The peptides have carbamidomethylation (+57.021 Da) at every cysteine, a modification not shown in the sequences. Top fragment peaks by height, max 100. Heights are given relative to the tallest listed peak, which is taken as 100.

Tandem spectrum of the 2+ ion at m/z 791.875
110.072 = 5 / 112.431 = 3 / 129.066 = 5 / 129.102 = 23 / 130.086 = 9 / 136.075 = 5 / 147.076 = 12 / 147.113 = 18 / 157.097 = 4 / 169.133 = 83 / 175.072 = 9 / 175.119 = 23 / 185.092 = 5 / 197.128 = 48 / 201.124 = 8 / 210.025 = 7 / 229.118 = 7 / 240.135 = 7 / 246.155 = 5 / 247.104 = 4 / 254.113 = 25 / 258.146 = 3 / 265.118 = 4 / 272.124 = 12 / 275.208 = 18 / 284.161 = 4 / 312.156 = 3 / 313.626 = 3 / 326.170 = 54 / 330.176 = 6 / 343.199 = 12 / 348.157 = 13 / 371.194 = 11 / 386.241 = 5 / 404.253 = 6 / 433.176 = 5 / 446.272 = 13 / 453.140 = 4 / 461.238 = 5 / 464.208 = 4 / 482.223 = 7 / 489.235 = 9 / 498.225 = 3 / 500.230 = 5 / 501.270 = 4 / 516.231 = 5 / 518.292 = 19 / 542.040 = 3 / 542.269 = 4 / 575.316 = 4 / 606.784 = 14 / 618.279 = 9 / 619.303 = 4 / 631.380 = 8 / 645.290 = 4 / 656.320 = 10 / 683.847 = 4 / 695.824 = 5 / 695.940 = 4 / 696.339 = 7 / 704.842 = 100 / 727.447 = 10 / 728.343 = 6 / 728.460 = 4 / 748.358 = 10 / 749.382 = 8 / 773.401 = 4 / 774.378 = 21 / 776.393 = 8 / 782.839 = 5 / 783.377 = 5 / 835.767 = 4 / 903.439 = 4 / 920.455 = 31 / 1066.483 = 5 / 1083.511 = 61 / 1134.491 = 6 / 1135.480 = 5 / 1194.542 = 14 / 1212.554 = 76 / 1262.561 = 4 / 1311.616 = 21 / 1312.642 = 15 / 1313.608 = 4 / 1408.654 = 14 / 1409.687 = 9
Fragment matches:
147.113	y1
275.208	y2
404.253	y3
518.292	y4
631.380	y5
920.455	y7
1083.511	y8
542.269	y8^2
1212.554	y9
606.784	y9^2
1311.616	y10
656.320	y10^2
1408.654	y11
704.842	y11^2
748.358	y12^2
175.072	b2
272.124	b3
371.194	b4
500.230	b5
129.102	y1-H2O
130.086	y1-NH3
386.241	y3-H2O
501.270	y4-NH3
773.401	y6-H2O
774.378	y6-NH3
903.439	y7-NH3
1066.483	y8-NH3
1194.542	y9-H2O
695.824	y11-H2O^2
696.339	y11-NH3^2
254.113	b3-H2O
482.223	b5-H2O
645.290	b6-H2O
147.076	a2
343.199	a4
157.097	internal-SP-CO
169.133	internal-PV-CO
185.092	internal-SP
197.128	internal-PV
201.124	internal-VE-CO
229.118	internal-VE
240.135	internal-EK-H2O
258.146	internal-EK
284.161	internal-SPV
326.170	internal-PVE
453.140	internal-YEC
489.235	internal-PVEY
618.279	internal-PVEYE
136.075	Y immonium
Assignment: SSPVEYECINEKK (near certain)
Mods: only the fixed ones | Chemical formula: C67H107N17O25S | Bonds covered: 11 of 12 | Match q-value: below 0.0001 | Organism: Mus musculus | Observed mass: 1581.735 Da | Stretches of unproven order: E7-C8

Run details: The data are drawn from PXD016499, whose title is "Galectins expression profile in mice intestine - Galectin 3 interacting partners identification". The material is from Mus musculus. Experimental condition: strain: C57BL/6; material: jejunum enterocytes. The enzyme used for digestion was trypsin. The fragmentation method was HCD.